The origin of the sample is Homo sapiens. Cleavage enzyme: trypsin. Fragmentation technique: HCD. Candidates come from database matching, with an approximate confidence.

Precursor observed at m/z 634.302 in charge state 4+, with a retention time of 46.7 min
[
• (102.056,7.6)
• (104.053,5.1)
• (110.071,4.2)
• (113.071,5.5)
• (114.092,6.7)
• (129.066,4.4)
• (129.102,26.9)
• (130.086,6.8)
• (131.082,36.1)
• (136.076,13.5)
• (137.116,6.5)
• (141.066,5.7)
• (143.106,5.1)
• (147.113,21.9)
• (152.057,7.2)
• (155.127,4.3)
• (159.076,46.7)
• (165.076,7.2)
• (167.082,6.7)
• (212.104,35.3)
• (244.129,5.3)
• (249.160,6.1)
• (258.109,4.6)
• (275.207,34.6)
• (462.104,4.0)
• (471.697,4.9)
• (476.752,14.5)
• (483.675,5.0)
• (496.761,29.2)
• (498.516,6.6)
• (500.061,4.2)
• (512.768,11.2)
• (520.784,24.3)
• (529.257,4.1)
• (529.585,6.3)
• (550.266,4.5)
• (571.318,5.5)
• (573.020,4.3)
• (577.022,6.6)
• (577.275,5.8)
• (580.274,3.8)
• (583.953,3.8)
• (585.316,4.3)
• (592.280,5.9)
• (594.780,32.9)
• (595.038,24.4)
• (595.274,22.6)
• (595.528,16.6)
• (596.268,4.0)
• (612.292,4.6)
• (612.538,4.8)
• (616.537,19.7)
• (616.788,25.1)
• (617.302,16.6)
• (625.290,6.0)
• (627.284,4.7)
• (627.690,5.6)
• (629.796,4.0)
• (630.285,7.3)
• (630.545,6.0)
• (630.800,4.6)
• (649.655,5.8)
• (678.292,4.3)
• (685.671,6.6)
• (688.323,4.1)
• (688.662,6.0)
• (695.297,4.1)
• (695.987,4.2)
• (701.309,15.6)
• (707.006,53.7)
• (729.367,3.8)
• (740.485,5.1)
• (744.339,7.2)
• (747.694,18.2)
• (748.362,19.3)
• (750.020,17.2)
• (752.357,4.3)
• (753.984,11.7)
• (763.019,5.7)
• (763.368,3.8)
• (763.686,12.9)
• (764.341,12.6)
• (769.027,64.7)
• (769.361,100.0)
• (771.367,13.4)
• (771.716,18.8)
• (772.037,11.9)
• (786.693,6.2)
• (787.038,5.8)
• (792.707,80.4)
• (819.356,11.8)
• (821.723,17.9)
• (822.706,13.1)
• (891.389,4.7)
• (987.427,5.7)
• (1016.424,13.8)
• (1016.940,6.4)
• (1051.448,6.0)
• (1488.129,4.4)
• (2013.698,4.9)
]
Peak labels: 147.113 [y1], 275.207 [y2], 649.655 [y16^3], 707.006 [y18^3], 750.020 [y19^3], 769.027 [y20^3], 577.022 [y20^4], 792.707 [y21^3], 594.780 [y21^4], 821.723 [y22^3], 616.537 [y22^4], 159.076 [b2], 129.102 [y1-H2O], 130.086 [y1-NH3], 141.066 [b2-H2O], 212.104 [b3-H2O], 596.268 [b12-H2O^2], 131.082 [a2], 629.796 [precursor-H2O^4], 258.109 [internal AGE], 102.056 [imm E], 104.053 [imm M], 110.071 [imm H], 577.275 [y20^4 isotope], 616.788 [y22^4 isotope], 769.361 [y20^3 isotope]
Rank 1: ASAGEGDQAHREQGKEQAM[+15.9949]FDKK 90%
Chemical formula: C103H164N34O39S; Calculated mass: 2533.1616 Da; Cleavages seen: 8 of 22; From protein: Synemin (SYNM, O15061); Protein positions: 1507-1529; Species: Homo sapiens; Stretches of unproven order: G6-D7, Q8-D21